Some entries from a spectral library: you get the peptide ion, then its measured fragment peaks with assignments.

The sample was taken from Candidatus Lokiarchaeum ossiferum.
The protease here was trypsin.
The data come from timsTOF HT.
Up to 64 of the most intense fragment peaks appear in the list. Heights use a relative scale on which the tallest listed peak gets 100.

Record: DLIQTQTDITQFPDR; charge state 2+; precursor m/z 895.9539
342.201	32	b3+
343.198	11	internal IQT
387.196	84	y3+
399.255	12	?
399.261	15	?
422.756	14	?
463.259	17	?
521.291	12	?
534.270	46	y4+
534.323	11	?
544.307	17	?
571.310	37	b5+
574.231	17	?
589.341	15	?
637.272	20	?
638.257	18	?
662.326	33	y5+
670.300	20	?
689.407	12	?
697.295	12	?
699.363	19	b6+
699.373	22	?
716.845	45	y12-NH3++
725.350	30	y12++
725.361	31	?
746.823	16	?
748.399	24	?
749.361	13	?
760.368	15	?
763.367	94	y6+
764.853	12	?
766.299	13	?
766.335	16	?
772.906	12	?
775.372	14	?
781.893	15	y13++
825.092	12	?
848.456	12	?
875.950	13	?
876.457	17	y7+
878.411	11	?
879.432	16	?
886.936	36	precursor-H2O++
887.417	23	?
888.922	16	?
891.211	12	?
897.904	26	?
897.963	16	?
1016.476	12	?
1028.531	21	b9+
1043.428	46	?
1044.412	13	?
1086.475	12	?
1092.531	100	y9+
1220.574	22	y10+
1221.593	12	?
1229.499	39	?
1230.487	12	?
1321.624	23	?
1321.644	28	y11+
1322.630	23	?
1393.573	29	?
1406.702	15	?
1449.690	13	y12+
Assignment confidence: 0.99

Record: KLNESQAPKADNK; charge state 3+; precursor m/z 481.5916
205.077	11	?
244.090	11	?
261.153	31	y2+
275.204	9	?
297.169	9	?
328.195	9	?
336.689	12	y6++
337.191	17	?
352.199	11	?
412.214	9	?
436.245	9	?
465.754	10	?
471.744	14	?
473.258	9	?
475.916	11	precursor-NH3+++
475.936	9	?
476.584	8	?
483.273	12	?
485.276	12	b4+
500.280	11	?
513.193	11	?
526.265	11	internal PKADN
534.290	8	b10++
534.306	9	?
534.793	10	b10++ 13C
543.799	18	?
543.812	12	?
544.270	13	y10++
554.296	17	b5-H2O+
574.754	11	?
575.321	26	y5+
582.805	9	b11-H2O++
583.768	10	?
584.259	10	?
591.813	36	b11++
600.309	9	?
601.293	15	y11++
608.312	23	?
608.330	19	?
613.309	9	?
627.338	10	?
637.337	8	?
639.758	8	?
647.820	20	?
648.315	39	?
648.834	10	b12++
654.360	16	y6-H2O+
656.834	10	?
657.334	28	?
657.824	11	y12++
658.322	11	y12++ 13C
665.341	100	?
672.370	49	y6+
698.344	11	?
701.360	10	?
743.412	15	y7+
763.351	41	?
771.406	9	b7+
772.396	11	?
800.449	10	?
800.467	17	?
942.421	9	?
958.497	10	y9+
959.500	15	?
Assignment confidence: 0.99